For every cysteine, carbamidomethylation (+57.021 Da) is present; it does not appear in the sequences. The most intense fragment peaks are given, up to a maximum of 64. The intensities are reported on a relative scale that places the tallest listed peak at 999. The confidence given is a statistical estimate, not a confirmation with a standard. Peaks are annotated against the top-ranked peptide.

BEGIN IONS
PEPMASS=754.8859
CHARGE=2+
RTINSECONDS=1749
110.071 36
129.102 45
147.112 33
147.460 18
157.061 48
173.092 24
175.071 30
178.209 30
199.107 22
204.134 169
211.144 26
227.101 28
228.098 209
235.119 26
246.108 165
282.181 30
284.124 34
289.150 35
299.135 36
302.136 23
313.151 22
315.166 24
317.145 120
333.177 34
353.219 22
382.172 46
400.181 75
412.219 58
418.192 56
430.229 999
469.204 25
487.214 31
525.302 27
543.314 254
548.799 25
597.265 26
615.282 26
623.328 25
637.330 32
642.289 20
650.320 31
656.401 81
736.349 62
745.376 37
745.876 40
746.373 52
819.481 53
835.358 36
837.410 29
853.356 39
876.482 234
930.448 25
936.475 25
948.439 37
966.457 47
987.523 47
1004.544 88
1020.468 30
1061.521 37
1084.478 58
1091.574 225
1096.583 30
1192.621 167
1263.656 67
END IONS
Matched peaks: 430.229 is y4 | 543.314 is y5 | 876.482 is y8 | 1091.574 is y10 | 228.098 is b3-H2O | 204.134 is y2 | 1192.621 is y11 | 246.108 is b3 | 317.145 is b4 | 1004.544 is y9 | 656.401 is y6 | 400.181 is b5-H2O | 1263.656 is y12 | 412.219 is y4-H2O | 418.192 is b5 | 746.373 is precursor-NH3^2+ | 157.061 is b2-H2O | 987.523 is y9-NH3 | 966.457 is b10 | 129.102 is y1-H2O | 745.876 is precursor-H2O^2+ | 948.439 is b10-H2O | 1061.521 is b11-H2O | 299.135 is b4-H2O | 835.358 is b9-H2O | 289.150 is a4 | 333.177 is y3 | 284.124 is internal-PEG | 147.112 is y1 | 487.214 is b6-H2O | 175.071 is b2 | 227.101 is internal-PE | 525.302 is y5-H2O | 211.144 is internal-LP | 623.328 is y12-H2O^2+ | 173.092 is internal-AT | 315.166 is y3-H2O | 199.107 is internal-PE-CO
Peptide call: SSAATSQGYILPEGK
Match probability: 0.99
Mods: none; Molecular formula: C65H105N17O24; Calculated mass: 1507.7518 Da; Share of listed intensity explained: 82%; Precursor neutral mass: 1507.757 Da; Termini: one end was not made by the enzyme

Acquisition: Sample details: run type: standard; material: synthetic tryptic peptide pool. The mass spectrometer used was Orbitrap Fusion ETD, with HCD as the fragmentation method. Material: synthetic peptides.